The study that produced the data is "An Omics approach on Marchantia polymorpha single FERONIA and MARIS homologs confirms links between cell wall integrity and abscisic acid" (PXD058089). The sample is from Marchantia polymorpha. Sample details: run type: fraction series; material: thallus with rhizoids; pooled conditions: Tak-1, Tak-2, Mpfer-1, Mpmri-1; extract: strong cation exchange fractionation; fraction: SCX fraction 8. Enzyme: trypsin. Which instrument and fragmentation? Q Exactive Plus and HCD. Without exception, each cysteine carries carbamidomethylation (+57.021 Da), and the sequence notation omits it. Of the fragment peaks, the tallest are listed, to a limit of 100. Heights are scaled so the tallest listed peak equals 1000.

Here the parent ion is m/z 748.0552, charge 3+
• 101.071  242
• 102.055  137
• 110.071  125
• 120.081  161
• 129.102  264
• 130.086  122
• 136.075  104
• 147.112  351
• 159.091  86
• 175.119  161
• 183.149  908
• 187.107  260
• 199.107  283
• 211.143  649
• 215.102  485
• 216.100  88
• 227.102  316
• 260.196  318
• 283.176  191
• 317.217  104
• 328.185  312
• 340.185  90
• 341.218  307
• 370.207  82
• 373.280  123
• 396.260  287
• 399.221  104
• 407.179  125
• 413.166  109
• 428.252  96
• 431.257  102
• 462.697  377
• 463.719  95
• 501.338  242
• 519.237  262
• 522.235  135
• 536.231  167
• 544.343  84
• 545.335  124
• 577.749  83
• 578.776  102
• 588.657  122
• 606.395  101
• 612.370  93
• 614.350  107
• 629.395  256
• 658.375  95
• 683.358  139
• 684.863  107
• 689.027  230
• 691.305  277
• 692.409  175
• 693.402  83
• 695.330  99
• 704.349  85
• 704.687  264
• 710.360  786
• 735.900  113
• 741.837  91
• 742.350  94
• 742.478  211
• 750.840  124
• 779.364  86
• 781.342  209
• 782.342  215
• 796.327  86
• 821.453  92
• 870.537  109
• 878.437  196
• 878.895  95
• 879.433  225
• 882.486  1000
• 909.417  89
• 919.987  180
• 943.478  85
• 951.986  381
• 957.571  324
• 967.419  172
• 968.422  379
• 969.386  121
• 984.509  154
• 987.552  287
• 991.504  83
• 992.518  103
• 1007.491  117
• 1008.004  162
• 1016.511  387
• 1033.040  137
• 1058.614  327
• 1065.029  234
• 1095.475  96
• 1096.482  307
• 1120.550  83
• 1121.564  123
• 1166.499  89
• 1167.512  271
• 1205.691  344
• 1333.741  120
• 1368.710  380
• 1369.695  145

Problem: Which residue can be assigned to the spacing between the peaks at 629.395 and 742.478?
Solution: A residue mass of 113.084, that of leucine or isoleucine (L/I), matches the observed gap of 113.083.

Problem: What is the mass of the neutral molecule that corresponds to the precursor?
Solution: M = (m/z − 1.00728) × 3 = 2241.144 Da.

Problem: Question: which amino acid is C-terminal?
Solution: Lysine, K.

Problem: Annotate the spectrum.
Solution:
mz,ion
101.071,immonium Q
102.055,immonium E
110.071,immonium H
120.081,immonium F
129.102,y1-H2O
130.086,y1-NH3
147.112,y1
183.149,a2
211.143,b2
260.196,y2
340.185,b3
370.207,int(QIQ)
373.280,y3
413.166,int(PEGE)
501.338,y5
519.237,b9++
612.370,y6-NH3
629.395,y6
658.375,y12-H2O++
710.360,y19+++
735.900,y13++
741.837,b13-H2O++
742.478,y7
750.840,b13++
870.537,y8
909.417,b8
919.987,y17-CH4SO++
943.478,y17-NH3++
951.986,y17++
957.571,y9
984.509,y18-CH4SO++
1008.004,y18-NH3++
1016.511,y18++
1033.040,y19-CH4SO++
1058.614,y10
1065.029,y19++
1167.512,b10-NH3
1205.691,y11
1333.741,y12

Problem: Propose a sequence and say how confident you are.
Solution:
1. LPEGEVM(+15.99)HQFTSQIQGAILK	very strong, 99%